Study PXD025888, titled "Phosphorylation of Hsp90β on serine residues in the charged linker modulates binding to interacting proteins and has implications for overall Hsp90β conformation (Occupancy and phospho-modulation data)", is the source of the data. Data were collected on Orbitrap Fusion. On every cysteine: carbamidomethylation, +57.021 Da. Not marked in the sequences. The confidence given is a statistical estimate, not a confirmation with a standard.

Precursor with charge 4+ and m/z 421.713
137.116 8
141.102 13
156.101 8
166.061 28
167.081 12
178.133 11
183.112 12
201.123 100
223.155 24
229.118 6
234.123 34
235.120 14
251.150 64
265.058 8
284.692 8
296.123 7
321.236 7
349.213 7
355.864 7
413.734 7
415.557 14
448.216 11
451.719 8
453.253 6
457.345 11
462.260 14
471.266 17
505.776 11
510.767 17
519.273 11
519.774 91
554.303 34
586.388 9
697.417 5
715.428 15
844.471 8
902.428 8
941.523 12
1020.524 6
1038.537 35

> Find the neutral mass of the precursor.
The value is 1682.823 Da, the product of (m/z − 1.00728) and 4.

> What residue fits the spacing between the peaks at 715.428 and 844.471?
Gap: 129.043 | Match: glutamate (E) | Residue mass: 129.043

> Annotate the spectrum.
- 321.236: y2
- 457.345: y3
- 586.388: y4
- 715.428: y5
- 844.471: y6
- 941.523: y7
- 471.266: y7^2+
- 448.216: y10^3+
- 229.118: b2
- 137.116: y1-H2O
- 284.692: y4-H2O^2+
- 697.417: y5-H2O
- 349.213: y5-H2O^2+
- 413.734: y6-H2O^2+
- 462.260: y7-H2O^2+
- 505.776: y8-H3PO4^2+
- 554.303: y9-H3PO4^2+
- 201.123: a2

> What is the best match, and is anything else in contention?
{"DLLHPS(+79.97)PEEEK(+8.01)R(+10.01)K(+8.01)": 0.99}

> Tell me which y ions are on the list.
y2, y3, y4, y5, y6, y7 and y10.

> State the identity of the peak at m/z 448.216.
The ion y10^3+ gives the peak at m/z 448.216; it corresponds to the last 10 residues (HPSPEEEKRK), charge 3+.